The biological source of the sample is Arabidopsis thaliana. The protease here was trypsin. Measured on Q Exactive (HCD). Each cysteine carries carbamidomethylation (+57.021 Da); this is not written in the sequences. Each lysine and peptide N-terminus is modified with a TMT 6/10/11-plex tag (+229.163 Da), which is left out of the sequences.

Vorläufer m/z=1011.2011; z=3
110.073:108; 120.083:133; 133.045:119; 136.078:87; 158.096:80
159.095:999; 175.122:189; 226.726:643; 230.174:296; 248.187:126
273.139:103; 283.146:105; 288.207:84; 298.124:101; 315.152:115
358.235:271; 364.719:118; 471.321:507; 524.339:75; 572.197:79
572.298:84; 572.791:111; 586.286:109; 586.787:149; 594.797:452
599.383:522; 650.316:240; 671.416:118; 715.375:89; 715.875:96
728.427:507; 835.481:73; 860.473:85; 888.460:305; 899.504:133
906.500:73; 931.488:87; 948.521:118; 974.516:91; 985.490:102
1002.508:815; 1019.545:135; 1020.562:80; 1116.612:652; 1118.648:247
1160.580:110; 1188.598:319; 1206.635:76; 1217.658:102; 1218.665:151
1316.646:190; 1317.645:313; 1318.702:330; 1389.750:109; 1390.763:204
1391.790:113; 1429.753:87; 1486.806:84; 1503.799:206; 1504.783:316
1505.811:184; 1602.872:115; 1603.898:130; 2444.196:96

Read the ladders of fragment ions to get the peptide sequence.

Given a precursor m/z of 1011.2011 and a charge of 3+, the neutral mass equals 3030.581 Da.

y ions: C-terminus first, starting mass water plus a proton (19.018):
y1 175.122: +156.104 = R
y2 288.207: +113.085 = L/I
y4 524.339: +236.132 = a gap consistent with H + V
y5 671.416: +147.077 = F
y7 948.521: +277.105 = a gap consistent with N + Y
y9 1116.612: +168.091 = a gap consistent with A + P
y10 1217.658: +101.046 = T
y11 1318.702: +101.044 = T
y12 1389.750: +71.048 = A
y13 1503.799: +114.049 = N
y14 1602.872: +99.073 = V
Final y -> MH+: 1428.72 = a gap (residues unknown)

The b series is read from the N-terminus and starts from a proton (1.007):
b1 358.235: +357.228 = Q with the terminal +229.16
b2 471.321: +113.086 = L/I
b3 599.383: +128.062 = Q
b4 728.427: +129.044 = E
b5 888.460: +160.033 = C(+57.02)
b6 1002.508: +114.048 = N
b7 1188.598: +186.090 = W
b8 1316.646: +128.048 = Q

The complement of y 1602.872 lies 113.08 from b 1316.646: L/I

So far the sequence reads QLQECNWQLVNATT{168.091}{277.105}F{236.132}LR, with masses in place of the unread parts. L = Leu or Ile.

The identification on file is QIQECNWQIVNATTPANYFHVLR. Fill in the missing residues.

- PA: calculated 168.090, observed 168.091
- NY: calculated 277.106, observed 277.105
- HV: calculated 236.127, observed 236.132
Its calculated mass is 3030.534 Da, and the precursor gives 3030.581.

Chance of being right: 0.99
Assigned peaks: 175.122 -> y1 | 288.207 -> y2 | 524.339 -> y4 | 671.416 -> y5 | 948.521 -> y7 | 1116.612 -> y9 | 1217.658 -> y10 | 1318.702 -> y11 | 1389.750 -> y12 | 1503.799 -> y13 | 1602.872 -> y14 | 358.235 -> b1 | 471.321 -> b2 | 599.383 -> b3 | 728.427 -> b4 | 888.460 -> b5 | 1002.508 -> b6 | 1188.598 -> b7 | 1316.646 -> b8 | 158.096 -> y1-NH3 | 931.488 -> y7-NH3 | 985.490 -> b6-NH3 | 860.473 -> a5 | 974.516 -> a6 | 1160.580 -> a7 | 283.146 -> int PAN | 315.152 -> int WQ | 110.073 -> imm H | 120.083 -> imm F | 133.045 -> imm C(cam) | 136.078 -> imm Y | 159.095 -> imm W | 230.174 -> intact tag | 1218.665 -> y10 iso1 | 1504.783 -> y13 iso1 | 1603.898 -> y14 iso1